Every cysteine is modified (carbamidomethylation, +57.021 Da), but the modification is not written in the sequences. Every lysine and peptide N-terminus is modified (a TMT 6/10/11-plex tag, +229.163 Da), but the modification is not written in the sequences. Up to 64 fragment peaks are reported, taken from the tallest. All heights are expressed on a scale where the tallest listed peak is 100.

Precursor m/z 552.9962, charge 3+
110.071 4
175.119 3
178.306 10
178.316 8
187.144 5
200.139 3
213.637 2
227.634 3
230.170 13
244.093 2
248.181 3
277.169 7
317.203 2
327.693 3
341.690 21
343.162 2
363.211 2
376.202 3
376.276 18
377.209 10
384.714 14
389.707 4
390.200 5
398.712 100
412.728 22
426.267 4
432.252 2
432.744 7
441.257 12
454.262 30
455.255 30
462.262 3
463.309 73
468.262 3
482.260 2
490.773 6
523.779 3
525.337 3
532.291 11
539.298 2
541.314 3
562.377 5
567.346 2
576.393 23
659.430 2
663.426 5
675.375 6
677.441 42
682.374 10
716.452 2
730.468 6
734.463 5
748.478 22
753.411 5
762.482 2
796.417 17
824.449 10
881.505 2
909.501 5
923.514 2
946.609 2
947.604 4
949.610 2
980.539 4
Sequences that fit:
1) SHVENLATLSK, 0.99
Modified residues: only the fixed ones
Monoisotopic mass: 1655.9612 Da
Precursor mass error: +3.3 ppm
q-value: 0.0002
Peak assignments:
| m/z | ion |
|---|---|
| 110.071 | imm. H |
| 227.634 | b2++ |
| 230.170 | cleaved tag |
| 244.093 | int EN |
| 277.169 | b3++ |
| 317.203 | b1+ |
| 341.690 | b4++ |
| 343.162 | int VEN |
| 376.276 | y1+ |
| 389.707 | b5-H2O++ |
| 390.200 | b5-NH3++ |
| 398.712 | b5++ |
| 426.267 | a2+ |
| 454.262 | b2+ |
| 455.255 | b6++ |
| 463.309 | y2+ |
| 482.260 | b7-NH3++ |
| 490.773 | b7++ |
| 525.337 | a3+ |
| 532.291 | b8-H2O++ |
| 576.393 | y3+ |
| 659.430 | y4-H2O+ |
| 677.441 | y4+ |
| 682.374 | b4+ |
| 730.468 | y5-H2O+ |
| 748.478 | y5+ |
| 796.417 | b5+ |
| 881.505 | a6+ |
| 909.501 | b6+ |
| 980.539 | b7+ |

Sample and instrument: Derived from Arabidopsis thaliana. The sample: strain: Col-4; material: seedlings; genotype: wild type; medium: half-strength Murashige and Skoog, 1% sucrose, agar; fraction: 5. The proteins underwent trypsin digestion. Setup: Orbitrap Fusion Lumos, HCD.